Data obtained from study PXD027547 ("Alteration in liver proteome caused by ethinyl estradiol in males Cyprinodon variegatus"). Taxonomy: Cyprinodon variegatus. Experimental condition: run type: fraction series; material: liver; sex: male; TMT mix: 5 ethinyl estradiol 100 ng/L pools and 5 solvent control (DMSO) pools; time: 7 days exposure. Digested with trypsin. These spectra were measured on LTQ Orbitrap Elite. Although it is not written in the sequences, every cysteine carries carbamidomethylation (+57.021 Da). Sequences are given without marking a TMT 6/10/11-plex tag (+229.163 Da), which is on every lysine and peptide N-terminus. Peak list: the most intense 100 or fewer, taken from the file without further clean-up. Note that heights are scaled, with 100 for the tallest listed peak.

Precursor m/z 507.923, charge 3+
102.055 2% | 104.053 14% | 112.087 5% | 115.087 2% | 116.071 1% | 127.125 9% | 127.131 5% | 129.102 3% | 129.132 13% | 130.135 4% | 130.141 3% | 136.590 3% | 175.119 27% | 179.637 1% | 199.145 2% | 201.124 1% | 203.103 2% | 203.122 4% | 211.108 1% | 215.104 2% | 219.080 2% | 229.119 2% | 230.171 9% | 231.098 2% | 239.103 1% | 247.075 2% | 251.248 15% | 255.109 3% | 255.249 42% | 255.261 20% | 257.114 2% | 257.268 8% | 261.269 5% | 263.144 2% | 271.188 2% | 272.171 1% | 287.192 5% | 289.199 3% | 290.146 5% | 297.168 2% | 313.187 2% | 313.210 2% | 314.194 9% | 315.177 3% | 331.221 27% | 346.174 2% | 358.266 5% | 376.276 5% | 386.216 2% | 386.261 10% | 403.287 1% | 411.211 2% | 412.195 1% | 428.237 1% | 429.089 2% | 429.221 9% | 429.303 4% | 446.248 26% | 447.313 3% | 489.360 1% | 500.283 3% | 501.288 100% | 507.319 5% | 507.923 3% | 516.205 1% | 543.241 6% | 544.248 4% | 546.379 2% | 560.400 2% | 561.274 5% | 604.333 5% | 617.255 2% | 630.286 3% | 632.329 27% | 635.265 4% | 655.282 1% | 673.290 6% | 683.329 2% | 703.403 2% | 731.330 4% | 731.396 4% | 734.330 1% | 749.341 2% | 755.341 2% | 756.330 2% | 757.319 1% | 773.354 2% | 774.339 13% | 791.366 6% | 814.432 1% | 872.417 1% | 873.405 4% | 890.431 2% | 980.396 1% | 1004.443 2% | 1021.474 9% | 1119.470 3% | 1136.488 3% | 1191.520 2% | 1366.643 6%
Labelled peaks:
  175.12 y1
  331.22 y2
  446.25 y3
  561.27 y4
  791.37 y6
  890.43 y7
  1021.47 y8
  287.19 b1
  386.26 b2
  501.29 b3
  632.33 b4
  731.40 b5
  313.21 y2-18
  314.19 y2-17
  428.24 y3-18
  429.22 y3-17
  673.29 y5-17
  773.35 y6-18
  774.34 y6-17
  872.42 y7-18
  873.41 y7-17
  1004.44 y8-17
  1119.47 y9-17
  814.43 b6-18
  358.27 a2
  604.33 a4
  703.40 a5
  507.92 prec^3+
  201.12 int(VT)
  203.10 int(TE-28)
  215.10 int(VD)
  219.08 int(DM-28)
  231.10 int(TE)
  247.08 int(DM)
  516.21 int(EDDR)
  102.06 E immonium
  104.05 M immonium
  112.09 R-17 immonium
  230.17 intact tag
  127.13 reporter ion
  127.13 reporter ion
  129.13 reporter ion
  130.14 reporter ion
  130.14 reporter ion
Top candidate: GVDMVTEDDRR
ID confidence: high, 99%
Modifications: only the fixed ones | Formula: C58[13C]4H105N18[15N]O23S | Calculated monoisotopic mass: 1520.7456 Da | Share of listed intensity explained: 65% | Cleavages seen: 9 of 10 | Precursor neutral mass: 1520.747 Da | Order not fixed by the main ion series: T6-E7